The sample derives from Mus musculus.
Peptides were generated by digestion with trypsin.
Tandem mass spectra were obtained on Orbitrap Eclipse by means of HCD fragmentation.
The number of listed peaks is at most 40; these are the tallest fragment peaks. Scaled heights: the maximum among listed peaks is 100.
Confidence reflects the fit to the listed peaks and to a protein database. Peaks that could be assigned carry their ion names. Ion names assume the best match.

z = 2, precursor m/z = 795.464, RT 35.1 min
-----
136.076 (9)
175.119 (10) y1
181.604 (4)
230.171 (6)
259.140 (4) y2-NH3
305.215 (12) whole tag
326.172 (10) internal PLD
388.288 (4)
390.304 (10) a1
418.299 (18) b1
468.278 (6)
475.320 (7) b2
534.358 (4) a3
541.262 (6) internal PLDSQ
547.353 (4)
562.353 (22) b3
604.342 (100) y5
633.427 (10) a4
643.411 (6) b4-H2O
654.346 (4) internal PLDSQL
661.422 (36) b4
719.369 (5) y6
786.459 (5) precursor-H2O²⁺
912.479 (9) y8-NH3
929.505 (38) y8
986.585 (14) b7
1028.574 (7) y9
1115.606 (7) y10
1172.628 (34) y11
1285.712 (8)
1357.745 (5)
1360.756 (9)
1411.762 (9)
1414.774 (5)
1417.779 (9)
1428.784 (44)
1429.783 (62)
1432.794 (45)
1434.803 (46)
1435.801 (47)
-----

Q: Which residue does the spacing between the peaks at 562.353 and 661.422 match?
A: The gap is 99.069, which matches valine (V), residue mass 99.068.

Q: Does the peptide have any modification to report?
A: Yes, it is modified: a TMTpro tag on the N-terminus.

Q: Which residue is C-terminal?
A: It is arginine (R).

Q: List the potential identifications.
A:
  [+304.2071]-LGSVPLDSQLTR (prob. 0.99)